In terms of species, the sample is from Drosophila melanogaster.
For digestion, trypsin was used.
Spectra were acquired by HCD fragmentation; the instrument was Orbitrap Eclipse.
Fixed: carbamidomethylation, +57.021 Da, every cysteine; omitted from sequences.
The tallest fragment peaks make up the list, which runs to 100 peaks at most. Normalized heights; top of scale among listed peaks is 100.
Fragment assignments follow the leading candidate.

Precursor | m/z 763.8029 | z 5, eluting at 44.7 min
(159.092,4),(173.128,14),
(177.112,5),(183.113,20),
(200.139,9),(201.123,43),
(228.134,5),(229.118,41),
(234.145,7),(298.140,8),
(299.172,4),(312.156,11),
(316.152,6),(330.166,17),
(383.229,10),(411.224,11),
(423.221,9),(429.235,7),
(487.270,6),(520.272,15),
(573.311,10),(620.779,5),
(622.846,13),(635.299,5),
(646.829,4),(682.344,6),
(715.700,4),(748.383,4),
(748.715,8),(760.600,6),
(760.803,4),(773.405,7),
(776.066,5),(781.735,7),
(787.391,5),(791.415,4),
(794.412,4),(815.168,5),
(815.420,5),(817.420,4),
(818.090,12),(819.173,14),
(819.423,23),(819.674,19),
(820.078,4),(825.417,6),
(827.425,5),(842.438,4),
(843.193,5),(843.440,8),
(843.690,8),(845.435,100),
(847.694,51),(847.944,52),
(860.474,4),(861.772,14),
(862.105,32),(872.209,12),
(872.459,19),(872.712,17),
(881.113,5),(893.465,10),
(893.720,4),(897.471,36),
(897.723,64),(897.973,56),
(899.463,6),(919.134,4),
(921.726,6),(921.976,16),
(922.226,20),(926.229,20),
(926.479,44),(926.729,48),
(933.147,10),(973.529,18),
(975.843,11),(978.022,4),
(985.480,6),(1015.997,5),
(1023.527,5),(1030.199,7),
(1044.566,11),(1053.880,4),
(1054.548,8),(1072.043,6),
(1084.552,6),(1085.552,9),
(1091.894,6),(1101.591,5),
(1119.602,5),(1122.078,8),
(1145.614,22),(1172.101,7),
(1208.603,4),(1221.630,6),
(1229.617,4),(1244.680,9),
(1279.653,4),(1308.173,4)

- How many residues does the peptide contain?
  Length: 35 residues.

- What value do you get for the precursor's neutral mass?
  With 1.00728 as the proton mass, (m/z − 1.00728) × 5 = 3813.978 Da.

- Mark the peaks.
  y2 +SK (234.145) | y5 +ASQ (520.272) | y6 +D (635.299) | y7 +L (748.383) | y8 +P (845.435) | y8(2+) (423.221) | y9 +K (973.529) | y9(2+) (487.270) | y10 +A (1044.566) | y11 +T (1145.614) | y11(2+) (573.311) | y12 +V (1244.680) | y12(2+) (622.846) | y22(3+) (794.412) | y23(3+) +A (818.090) | y24(3+) +M (861.772) | y25(3+) +I (899.463) | y26(3+) +T (933.147) | y27(3+) +K (975.843) | y28(3+) +Y (1030.199) | y29(3+) +A (1053.880) | y30(3+) +N (1091.894) | b2 +LD (229.118) | b3 +T (330.166) | b4 +V (429.235) | b10 (1119.602) | b21(2+) (1172.101) | b21(3+) (781.735) | y8-H2O (827.425) | b3-H2O (312.156) | b4-H2O (411.224) | b10-H2O (1101.591) | a2 (201.123) | internal-DTV-H2O (298.140) | internal-INA (299.172) | internal-DTV (316.152) | y24(3+) M+1 (862.105)

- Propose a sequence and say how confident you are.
  LDTVINAYKTIMAAHRGEVVCEVVTAKPLDASQSK
Confidence in the match: 99%
Lower-ranked matches: none found